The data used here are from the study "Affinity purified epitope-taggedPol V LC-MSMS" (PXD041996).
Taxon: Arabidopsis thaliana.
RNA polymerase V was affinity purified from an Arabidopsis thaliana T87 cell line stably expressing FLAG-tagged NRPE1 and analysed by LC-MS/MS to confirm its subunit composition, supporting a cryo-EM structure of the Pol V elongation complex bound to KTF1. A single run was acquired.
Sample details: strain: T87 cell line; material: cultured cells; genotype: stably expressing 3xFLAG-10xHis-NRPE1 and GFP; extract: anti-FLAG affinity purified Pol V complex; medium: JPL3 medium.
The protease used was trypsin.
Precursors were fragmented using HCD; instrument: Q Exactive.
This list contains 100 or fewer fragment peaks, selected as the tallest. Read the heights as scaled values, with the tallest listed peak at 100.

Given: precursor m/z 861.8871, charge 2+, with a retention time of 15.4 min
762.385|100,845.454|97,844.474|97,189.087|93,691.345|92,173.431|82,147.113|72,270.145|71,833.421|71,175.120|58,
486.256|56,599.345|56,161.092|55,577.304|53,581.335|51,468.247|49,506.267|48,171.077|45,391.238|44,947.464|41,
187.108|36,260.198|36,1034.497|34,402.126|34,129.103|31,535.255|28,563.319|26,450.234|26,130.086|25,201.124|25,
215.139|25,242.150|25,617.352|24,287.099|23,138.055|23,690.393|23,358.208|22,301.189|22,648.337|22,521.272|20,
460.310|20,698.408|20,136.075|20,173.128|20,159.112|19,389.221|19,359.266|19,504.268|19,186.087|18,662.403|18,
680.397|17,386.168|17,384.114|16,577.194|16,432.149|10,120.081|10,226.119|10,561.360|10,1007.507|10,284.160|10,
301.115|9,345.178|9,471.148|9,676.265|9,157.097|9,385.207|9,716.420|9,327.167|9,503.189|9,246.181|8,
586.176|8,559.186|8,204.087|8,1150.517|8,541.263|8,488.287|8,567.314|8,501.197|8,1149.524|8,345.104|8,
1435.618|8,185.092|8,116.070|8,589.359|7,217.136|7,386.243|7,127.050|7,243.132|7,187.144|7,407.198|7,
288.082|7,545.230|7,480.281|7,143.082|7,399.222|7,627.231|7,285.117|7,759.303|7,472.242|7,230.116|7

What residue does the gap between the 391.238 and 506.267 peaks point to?
The spacing of 115.029 matches aspartate (D), whose residue mass is 115.027.

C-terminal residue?
K = lysine.

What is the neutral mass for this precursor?
1721.760 Da, from (m/z − 1.00728) × 2.

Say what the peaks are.
147.113 y1 +K
260.198 y2 +I
391.238 y3 +M
506.267 y4 +D
577.304 y5 +A
691.345 y6 +N
762.385 y7 +A
833.421 y8 +A
947.464 y9 +N
1034.497 y10 +S
1149.524 y11 +D
1435.618 y15
189.087 b2 +TS
345.178 b4 +VG
129.103 y1-H2O
130.086 y1-NH3
171.077 b2-H2O
270.145 b3-H2O
327.167 b4-H2O
161.092 a2
287.099 int GGGD
288.082 int GDD
301.115 int NAD
345.104 int GGDD
1150.517 y11+i

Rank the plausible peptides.
TSVGGGDDSNAANADMIK
Confidence: near certain, 99%